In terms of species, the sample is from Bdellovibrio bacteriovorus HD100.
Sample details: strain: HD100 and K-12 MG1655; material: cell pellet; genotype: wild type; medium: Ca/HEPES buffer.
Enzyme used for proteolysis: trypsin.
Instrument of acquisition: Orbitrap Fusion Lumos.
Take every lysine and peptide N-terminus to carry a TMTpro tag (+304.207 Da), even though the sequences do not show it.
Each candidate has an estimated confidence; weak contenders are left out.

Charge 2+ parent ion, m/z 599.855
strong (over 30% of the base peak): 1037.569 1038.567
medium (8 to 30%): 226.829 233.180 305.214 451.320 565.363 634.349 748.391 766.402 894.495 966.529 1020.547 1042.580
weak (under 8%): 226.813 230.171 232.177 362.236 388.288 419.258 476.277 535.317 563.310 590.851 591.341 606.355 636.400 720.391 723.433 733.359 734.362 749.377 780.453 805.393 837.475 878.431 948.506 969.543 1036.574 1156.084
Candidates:
* GGGSANK, probability 0.99
PTMs: only the fixed ones; Chemical formula: C38[13C]14H89N11[15N]4O16; Intensity explained: 25%; Backbone bonds with an ion: 6 of 6; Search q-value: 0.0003; Observed mass: 1197.695 Da
Peaks accounted for: y1 +K (451.320) | y2 +N (565.363) | y3 +A (636.400) | y4 +S (723.433) | y5 +G (780.453) | y6 +G (837.475) | b1 +G (362.236) | b2 +G (419.258) | b3 +G (476.277) | b4 +S (563.310) | b5 +A (634.349) | b6 +N (748.391) | a4 (535.317) | a5 (606.355) | a6 (720.391) | precursor-H2O²⁺ (590.851) | precursor-NH3²⁺ (591.341) | intact tag (305.214)